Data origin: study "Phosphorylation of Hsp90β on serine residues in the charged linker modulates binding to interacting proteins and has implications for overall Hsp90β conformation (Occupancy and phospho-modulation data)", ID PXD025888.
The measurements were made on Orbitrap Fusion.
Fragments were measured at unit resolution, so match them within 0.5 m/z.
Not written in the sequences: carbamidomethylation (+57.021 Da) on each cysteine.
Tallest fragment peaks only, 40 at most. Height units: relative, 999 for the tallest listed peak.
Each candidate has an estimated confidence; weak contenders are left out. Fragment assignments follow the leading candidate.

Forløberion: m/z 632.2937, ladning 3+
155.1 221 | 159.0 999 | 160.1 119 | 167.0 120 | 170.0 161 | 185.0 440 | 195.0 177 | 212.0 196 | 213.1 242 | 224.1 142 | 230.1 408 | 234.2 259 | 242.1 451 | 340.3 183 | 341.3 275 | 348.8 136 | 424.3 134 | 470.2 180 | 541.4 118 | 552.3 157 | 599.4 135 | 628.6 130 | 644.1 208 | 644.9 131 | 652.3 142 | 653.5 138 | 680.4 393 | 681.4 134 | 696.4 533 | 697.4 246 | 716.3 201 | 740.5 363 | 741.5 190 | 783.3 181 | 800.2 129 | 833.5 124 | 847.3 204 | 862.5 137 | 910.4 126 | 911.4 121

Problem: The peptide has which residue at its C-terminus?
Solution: K, that is, lysine.

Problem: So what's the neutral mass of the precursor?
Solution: With 1.00728 as the proton mass, (m/z − 1.00728) × 3 = 1893.859 Da.

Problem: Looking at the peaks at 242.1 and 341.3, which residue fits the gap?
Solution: The peaks are 99.2 apart, matching valine (V) with residue mass 99.1.

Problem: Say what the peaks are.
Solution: 155.1: y1+, 242.1: y2+, 341.3: y3+, 470.2: y4+, 680.4: y6+, 910.4: y8+, 552.3: y10++, 740.5: y14++, 833.5: y15++, 230.1: b2+, 212.0: b2-H2O+, 213.1: b2-NH3+, 599.4: b11-H2O++, 159.0: W immonium, 681.4: y6+ isotope

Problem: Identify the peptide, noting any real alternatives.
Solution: DNWSSSDGK[Label:13C(6)15N(2)]DDPIEVSK[Label:13C(6)15N(2)]
P(correct): 99%

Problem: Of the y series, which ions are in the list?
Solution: y1, y2, y3, y4, y6, y8, y10, y14 and y15.

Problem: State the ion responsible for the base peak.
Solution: m/z 159.0, ion W immonium, the immonium ion of tryptophan.

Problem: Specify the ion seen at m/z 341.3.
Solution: m/z 341.3 is labelled y3+, which refers to the last 3 residues (VSK), charge 1+.